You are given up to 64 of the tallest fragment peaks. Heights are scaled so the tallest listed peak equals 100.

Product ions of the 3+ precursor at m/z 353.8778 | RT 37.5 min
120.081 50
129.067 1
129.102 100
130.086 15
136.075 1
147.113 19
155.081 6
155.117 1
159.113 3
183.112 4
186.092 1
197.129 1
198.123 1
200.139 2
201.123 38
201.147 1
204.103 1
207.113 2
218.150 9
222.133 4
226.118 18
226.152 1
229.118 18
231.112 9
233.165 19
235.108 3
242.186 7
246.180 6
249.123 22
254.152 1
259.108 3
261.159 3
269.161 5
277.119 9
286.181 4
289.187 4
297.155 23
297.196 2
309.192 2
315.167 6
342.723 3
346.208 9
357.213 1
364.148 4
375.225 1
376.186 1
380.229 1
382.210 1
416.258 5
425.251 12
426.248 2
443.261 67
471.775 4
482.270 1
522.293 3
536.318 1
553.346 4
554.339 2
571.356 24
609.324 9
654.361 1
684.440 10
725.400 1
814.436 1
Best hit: VEFLKPGAAK
Confidence in the match: 99%
PTMs: none; Monoisotopic mass: 1058.6124 Da; Mass error: -0.8 ppm; Matched intensity: 83%; Backbone bonds with an ion: 8 of 9; Source protein: Diaminopimelate decarboxylase (lysA2, Q1LI78); Observed mass: 1058.612 Da
What each peak is: 120.081 [imm F]; 129.067 [int. GA]; 129.102 [y1-H2O]; 130.086 [y1-NH3]; 147.113 [y1]; 155.081 [int. PG]; 200.139 [y2-H2O]; 201.123 [a2]; 218.150 [y2]; 222.133 [y5++]; 226.118 [int. PGA]; 229.118 [b2]; 233.165 [int. FL-CO]; 242.186 [int. LK]; 249.123 [int. EF-CO]; 259.108 [int. EF-H2O]; 261.159 [int. FL]; 277.119 [int. EF]; 286.181 [y6++]; 289.187 [y3]; 297.155 [int. PGAA]; 342.723 [y7++]; 346.208 [y4]; 376.186 [b3]; 416.258 [y8++]; 443.261 [y5]; 471.775 [y9-H2O++]; 571.356 [y6]; 684.440 [y7]

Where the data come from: The sample is from Cupriavidus metallidurans CH34. Sample conditions: medium: Tris-buffered mineral salt medium with sodium gluconate. Digestion was done with trypsin. Instrument used: Orbitrap Exploris 480. Fragmentation used: HCD.